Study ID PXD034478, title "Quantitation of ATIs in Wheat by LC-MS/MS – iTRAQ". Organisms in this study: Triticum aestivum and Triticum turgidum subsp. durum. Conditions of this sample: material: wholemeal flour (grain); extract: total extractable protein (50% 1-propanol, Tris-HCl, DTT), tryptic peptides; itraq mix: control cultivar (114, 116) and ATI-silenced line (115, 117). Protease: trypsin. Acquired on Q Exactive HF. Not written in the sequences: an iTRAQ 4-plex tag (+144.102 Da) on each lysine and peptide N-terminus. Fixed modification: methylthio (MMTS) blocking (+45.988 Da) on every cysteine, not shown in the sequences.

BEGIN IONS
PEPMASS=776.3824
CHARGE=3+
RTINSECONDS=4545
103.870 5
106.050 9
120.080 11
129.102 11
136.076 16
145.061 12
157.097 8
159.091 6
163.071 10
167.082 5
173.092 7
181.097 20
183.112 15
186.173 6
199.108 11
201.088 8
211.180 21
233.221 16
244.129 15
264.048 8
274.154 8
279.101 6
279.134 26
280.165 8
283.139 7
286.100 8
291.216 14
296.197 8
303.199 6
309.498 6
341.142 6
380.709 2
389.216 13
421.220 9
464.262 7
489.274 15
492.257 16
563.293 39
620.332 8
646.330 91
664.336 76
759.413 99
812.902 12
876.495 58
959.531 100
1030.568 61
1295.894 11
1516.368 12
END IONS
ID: EFAATLVTAAECNLPTVSGVGS
Estimated confidence: probable, 90%
Modifications: only the fixed ones
Monoisotopic mass: 2326.1307 Da
Intensity explained: 73%
Backbone bonds with an ion: 8 of 21
Labelled peaks: {"106.05": "y1", "120.08": "imm F", "129.10": "internal-GV-CO", "145.06": "y2-H2O", "157.10": "internal-GV", "163.07": "y2", "173.09": "internal-AT", "181.10": "internal-PT-H2O", "199.11": "internal-PT", "201.09": "internal-AE", "244.13": "y3-H2O", "264.05": "internal-CN", "274.15": "b1", "421.22": "b2", "464.26": "a3", "492.26": "b3", "563.29": "b4", "646.33": "b5-H2O", "664.34": "b5", "759.41": "b6-H2O", "876.50": "b7", "959.53": "b8-H2O", "1030.57": "b9-H2O"}